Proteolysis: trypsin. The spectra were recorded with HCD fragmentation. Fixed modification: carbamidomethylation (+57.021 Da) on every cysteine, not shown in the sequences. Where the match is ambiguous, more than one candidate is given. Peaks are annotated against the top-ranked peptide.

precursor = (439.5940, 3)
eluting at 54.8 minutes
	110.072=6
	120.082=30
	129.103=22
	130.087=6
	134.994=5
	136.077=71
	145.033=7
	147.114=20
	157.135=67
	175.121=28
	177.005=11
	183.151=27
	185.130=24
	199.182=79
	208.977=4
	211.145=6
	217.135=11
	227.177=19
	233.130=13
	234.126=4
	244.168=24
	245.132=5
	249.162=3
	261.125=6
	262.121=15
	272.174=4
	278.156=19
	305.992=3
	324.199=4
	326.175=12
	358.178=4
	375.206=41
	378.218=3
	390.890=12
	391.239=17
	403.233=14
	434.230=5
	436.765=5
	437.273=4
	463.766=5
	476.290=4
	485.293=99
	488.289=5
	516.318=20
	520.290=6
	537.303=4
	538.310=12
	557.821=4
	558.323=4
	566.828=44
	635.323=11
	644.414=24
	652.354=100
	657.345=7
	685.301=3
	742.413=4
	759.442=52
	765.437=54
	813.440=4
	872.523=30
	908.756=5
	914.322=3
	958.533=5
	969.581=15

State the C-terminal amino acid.
Arginine [R].

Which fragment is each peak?
136.08 → immonium Y
157.14 → a2
175.12 → y1
183.15 → internal PL-CO
185.13 → b2
199.18 → internal LL-CO
211.15 → internal PL
227.18 → internal LL
233.13 → internal YP-CO
261.13 → internal YP
326.18 → internal PLD
378.22 → y9(3+)
403.23 → y3
436.77 → y7(2+)
476.29 → y8-H2O(2+)
485.29 → y8(2+)
516.32 → y4
557.82 → y9-H2O(2+)
558.32 → y9-H2O(2+) M+1
566.83 → y9(2+)
644.41 → y5
742.41 → y6-NH3
759.44 → y6
872.52 → y7
969.58 → y8

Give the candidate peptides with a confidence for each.
  ALYPLDKLLDR, very high